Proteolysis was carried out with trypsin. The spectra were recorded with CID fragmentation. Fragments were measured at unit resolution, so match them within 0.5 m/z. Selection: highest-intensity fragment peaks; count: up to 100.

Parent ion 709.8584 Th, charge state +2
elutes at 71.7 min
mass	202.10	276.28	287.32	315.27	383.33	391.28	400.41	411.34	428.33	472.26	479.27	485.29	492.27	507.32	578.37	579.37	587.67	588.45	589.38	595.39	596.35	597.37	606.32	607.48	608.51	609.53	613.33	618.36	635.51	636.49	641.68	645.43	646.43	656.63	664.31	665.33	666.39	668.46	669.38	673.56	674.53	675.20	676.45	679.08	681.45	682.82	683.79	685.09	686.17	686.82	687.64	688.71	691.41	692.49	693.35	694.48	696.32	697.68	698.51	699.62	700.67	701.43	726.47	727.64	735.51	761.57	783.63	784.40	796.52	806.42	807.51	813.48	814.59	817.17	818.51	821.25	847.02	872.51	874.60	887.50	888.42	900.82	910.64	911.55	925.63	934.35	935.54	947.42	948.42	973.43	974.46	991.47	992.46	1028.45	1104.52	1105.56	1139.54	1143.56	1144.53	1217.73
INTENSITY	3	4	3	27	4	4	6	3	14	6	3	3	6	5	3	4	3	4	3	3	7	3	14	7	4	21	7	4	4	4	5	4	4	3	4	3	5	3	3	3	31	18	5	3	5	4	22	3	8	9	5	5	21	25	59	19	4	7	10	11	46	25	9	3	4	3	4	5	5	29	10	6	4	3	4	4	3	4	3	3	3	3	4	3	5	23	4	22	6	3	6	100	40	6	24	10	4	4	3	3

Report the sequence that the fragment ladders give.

Precursor (2+) at m/z 709.8584: neutral mass 1417.702 Da.

With water plus a proton (19.018) as the starting point, the y ladder from the C-terminus reads:
y2 276.28: +257.26 = a mass that would fit A + W, or C(+57.02) + P, or E + K/Q, or R + T
y3 391.28: +115.00 = D
y4 492.27: +100.99 = T
y5 606.32: +114.05 = N
y6 693.35: +87.03 = S
y7 806.42: +113.07 = L/I
y8 934.35: +127.93 = K/Q
y9 991.47: +57.12 = G
y10 1104.52: +113.05 = L/I
y11 1217.73: +113.21 = L/I
From: last y ion; to: whole peptide (MH+); difference: 200.98 = a mass that would fit N + S

b ladder as read from the N-terminus, with a proton (1.007) as the base:
b2 202.10: +201.09 = a mass that would fit N + S
b3 315.27: +113.17 = L/I
b4 428.33: +113.06 = L/I
b5 485.29: +56.96 = G
b6 613.33: +128.04 = K/Q
b7 726.47: +113.14 = L/I
b8 813.48: +87.01 = S
b(n) 1143.56: +330.08 = a gap (residues unknown)
Whole peptide (MH+, less water) minus the last b ion: 257.14 = a mass that would fit A + W, or C(+57.02) + P, or E + K/Q, or R + T

The steps fix (201.09 Da)LLG(K/Q)LSNTD(257.26 Da), where a mass stands for residues that they leave open. Mass does not tell L from I, so L stands for either.

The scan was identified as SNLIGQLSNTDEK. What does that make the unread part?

SN accounts for the 201.09 gap (calc. 201.075).
EK accounts for the 257.26 gap (calc. 257.138).
The peptide's calculated mass is 1417.705 Da.

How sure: 0.99
Peaks accounted for:
b2: 202.10
y2: 276.28
b3: 315.27
y3: 391.28
b4-NH3: 411.34
b4: 428.33
b5: 485.29
y4: 492.27
b6-H2O: 595.39
b6-NH3: 596.35
b6-NH3 iso1: 597.37
y5: 606.32
y5 iso1: 607.48
y11^2: 609.53
b6: 613.33
y6: 693.35
y6 iso1: 694.48
prec-H2O^2: 700.67
b7: 726.47
b7 iso1: 727.64
b8-NH3: 796.52
y7: 806.42
y7 iso1: 807.51
b8: 813.48
b8 iso1: 814.59
y8: 934.35
y8 iso1: 935.54
y9-NH3: 974.46
y9: 991.47
y9 iso1: 992.46
y10: 1104.52
y10 iso1: 1105.56
b11: 1143.56
b11 iso1: 1144.53
y11: 1217.73